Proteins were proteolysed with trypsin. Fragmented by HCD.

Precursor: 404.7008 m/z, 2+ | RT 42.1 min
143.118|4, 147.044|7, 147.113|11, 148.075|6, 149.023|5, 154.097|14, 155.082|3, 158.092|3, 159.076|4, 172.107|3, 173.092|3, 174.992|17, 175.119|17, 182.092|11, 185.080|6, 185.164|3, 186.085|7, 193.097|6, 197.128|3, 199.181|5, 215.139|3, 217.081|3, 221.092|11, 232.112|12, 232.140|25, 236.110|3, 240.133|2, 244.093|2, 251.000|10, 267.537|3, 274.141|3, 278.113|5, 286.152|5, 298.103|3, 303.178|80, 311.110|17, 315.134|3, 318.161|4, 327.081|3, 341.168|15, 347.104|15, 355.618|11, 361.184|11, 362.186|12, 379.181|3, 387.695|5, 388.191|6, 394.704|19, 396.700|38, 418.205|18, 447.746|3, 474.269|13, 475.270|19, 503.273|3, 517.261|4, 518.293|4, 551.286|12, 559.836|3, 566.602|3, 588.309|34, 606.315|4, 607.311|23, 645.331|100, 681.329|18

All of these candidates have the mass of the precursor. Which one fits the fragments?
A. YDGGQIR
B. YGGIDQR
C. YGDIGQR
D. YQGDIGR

Select B (YGGIDQR).

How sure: very strong
Annotated peaks: 645.331 -> y6; 303.178 -> y2; 588.309 -> y5; 418.205 -> y3; 175.119 -> y1; 221.092 -> b2; 193.097 -> a2; 278.113 -> b3; 286.152 -> y2-17; 158.092 -> y1-17